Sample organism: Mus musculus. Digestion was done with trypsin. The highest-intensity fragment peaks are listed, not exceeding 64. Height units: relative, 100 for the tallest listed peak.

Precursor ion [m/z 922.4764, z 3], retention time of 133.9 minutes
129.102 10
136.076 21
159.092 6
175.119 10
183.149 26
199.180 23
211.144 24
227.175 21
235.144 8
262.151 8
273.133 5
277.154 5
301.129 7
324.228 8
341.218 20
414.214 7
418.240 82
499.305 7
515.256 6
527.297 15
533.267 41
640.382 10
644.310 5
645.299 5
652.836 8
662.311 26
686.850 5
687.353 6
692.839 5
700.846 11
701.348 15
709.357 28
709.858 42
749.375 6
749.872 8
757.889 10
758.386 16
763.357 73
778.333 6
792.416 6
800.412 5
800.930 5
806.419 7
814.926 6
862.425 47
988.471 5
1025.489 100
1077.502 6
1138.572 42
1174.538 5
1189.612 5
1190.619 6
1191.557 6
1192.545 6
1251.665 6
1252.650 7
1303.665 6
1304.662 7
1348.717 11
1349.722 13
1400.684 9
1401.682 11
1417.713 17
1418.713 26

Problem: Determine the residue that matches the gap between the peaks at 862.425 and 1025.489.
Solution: The peaks are 163.064 apart, matching tyrosine (Y) with residue mass 163.063.

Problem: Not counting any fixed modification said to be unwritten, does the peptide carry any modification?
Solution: Yes. To report: deamidation on N19.

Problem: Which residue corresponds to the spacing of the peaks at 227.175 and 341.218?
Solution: The residue matching the gap of 114.043 is asparagine (N), residue mass 114.043.

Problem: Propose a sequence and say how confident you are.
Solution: {"ILNWLKEEYNNPLIYVTEN[+0.9840]GVSR": 0.99}

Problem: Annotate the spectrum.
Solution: 136.076 imm Y, 159.092 imm W, 175.119 y1, 183.149 internal-PL-CO, 199.180 a2, 211.144 internal-PL, 227.175 b2, 262.151 y2, 273.133 internal-NW-CO, 277.154 internal-IY, 301.129 internal-NW, 324.228 internal-PLI, 341.218 b3, 414.214 internal-LNW, 418.240 y4, 499.305 a4, 515.256 y5-H2O, 527.297 b4, 533.267 y5, 640.382 b5, 662.311 y6, 700.846 b11-NH3^2+, 701.348 b11-NH3^2+ M+1, 709.357 b11^2+, 709.858 b11^2+ M+1, 749.375 b12-NH3^2+, 749.872 b12-NH3^2+ M+1, 757.889 b12^2+, 758.386 b12^2+ M+1, 763.357 y7, 862.425 y8, 1025.489 y9, 1138.572 y10, 1251.665 y11, 1303.665 b10, 1304.662 b10 M+1, 1348.717 y12, 1349.722 y12 M+1, 1400.684 b11-NH3, 1401.682 b11-NH3 M+1, 1417.713 b11, 1418.713 b11 M+1

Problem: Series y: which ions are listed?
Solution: y1, y2, y4, y5, y6, y7, y8, y9, y10, y11 and y12.

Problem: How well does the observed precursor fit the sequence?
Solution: Expected m/z 922.4763; deviation +0.1 ppm.

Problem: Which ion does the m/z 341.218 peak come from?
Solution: Assignment for m/z 341.218: b3, i.e. the first 3 residues (ILN), charge 1+.

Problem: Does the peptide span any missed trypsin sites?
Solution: Number missed: 1, directly after K6.